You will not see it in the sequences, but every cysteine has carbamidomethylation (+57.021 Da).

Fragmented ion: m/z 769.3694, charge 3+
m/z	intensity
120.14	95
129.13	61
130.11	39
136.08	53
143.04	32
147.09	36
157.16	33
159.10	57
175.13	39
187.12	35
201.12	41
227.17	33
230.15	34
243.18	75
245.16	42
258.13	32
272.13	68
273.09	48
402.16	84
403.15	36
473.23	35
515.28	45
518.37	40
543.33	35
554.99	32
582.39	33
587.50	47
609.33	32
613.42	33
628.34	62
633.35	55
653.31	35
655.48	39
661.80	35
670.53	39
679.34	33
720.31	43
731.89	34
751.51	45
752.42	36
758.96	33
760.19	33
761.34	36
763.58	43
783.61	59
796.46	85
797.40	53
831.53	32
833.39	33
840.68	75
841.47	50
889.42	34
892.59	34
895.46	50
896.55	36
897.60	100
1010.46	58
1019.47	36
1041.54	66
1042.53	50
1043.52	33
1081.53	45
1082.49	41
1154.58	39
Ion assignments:
m/z 175.13: y1 +R
m/z 518.37: y4 +EVD
m/z 633.35: y5 +D
m/z 796.46: y6 +Y
m/z 895.46: y7 +V
m/z 1010.46: y8 +D
m/z 1081.53: y9 +A
m/z 892.59: y15(2+)
m/z 272.13: b3 +ALS
m/z 1041.54: b9
m/z 1154.58: b10 +L
m/z 613.42: b11(2+) +A
m/z 157.16: a2 or y1-H2O
m/z 763.58: p-H2O(3+)
m/z 120.14: imm. F
m/z 136.08: imm. Y
m/z 797.40: y6 13C
m/z 896.55: y7 13C
m/z 1042.53: b9 13C
Rank 1: ALSNHLFEELAADVYDEVDR
Confidence: confident
Modifications: none; Error: +0.0 ppm; Explained intensity: 33%; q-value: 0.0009; Protein: Arf-GAP domain-containing protein (A0A913WTF6); Residues: 278-297; Organism: Exaiptasia diaphana; Order taken from the database: A1-S3, N4-H5, L6-E9, E17-D19

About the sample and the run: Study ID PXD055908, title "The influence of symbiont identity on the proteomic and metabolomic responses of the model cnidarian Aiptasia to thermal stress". This one is from Exaiptasia diaphana. The sample: material: host tissue fraction (symbionts removed). Digestion: trypsin. MS instrument: Orbitrap Fusion Lumos | fragmentation: HCD. Low-resolution MS/MS; allow 0.5 m/z on fragment masses.